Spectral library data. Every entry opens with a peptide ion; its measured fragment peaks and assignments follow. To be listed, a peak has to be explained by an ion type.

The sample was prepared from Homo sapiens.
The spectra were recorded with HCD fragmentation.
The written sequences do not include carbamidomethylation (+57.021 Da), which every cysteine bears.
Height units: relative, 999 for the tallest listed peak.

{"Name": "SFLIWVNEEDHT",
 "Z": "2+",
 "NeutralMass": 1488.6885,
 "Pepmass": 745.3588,
 "peaks": [[110.0722, 77, "H immonium"], [120.0820, 68, "F immonium"], [159.0932, 94, "W immonium"], [199.1820, 133, "int(LI-28)"], [207.1149, 470, "a2"], [227.1776, 53, "int(LI)"], [235.1096, 999, "b2"], [239.1161, 60, "y2-18"], [244.0941, 20, "int(NE)"], [257.1264, 144, "y2"], [258.1621, 27, "int(WV-28)"], [272.1773, 21, "int(IW-28)"], [286.1563, 23, "int(WV)"], [300.1722, 57, "int(IW)"], [348.1948, 904, "b3"], [372.1534, 81, "y3"], [373.1379, 22, "int(NEE)"], [413.2595, 20, "int(LIW)"], [433.2855, 64, "a4"], [443.2685, 17, "b4-18"], [461.2778, 119, "b4"], [483.1857, 22, "y4-18"], [501.1968, 29, "y4"], [515.2259, 18, "y8^2"], [630.2372, 42, "y5"], [647.3605, 57, "b5"], [726.2787, 27, "y6-18"], [727.2631, 71, "y6-17"], [825.3407, 65, "y7-18"], [843.3544, 418, "y7"], [1011.4271, 157, "y8-18"], [1029.4368, 903, "y8"], [1124.5120, 28, "y9-18"], [1142.5155, 257, "y9"], [1255.6021, 84, "y10"]]}
Conf.: 99%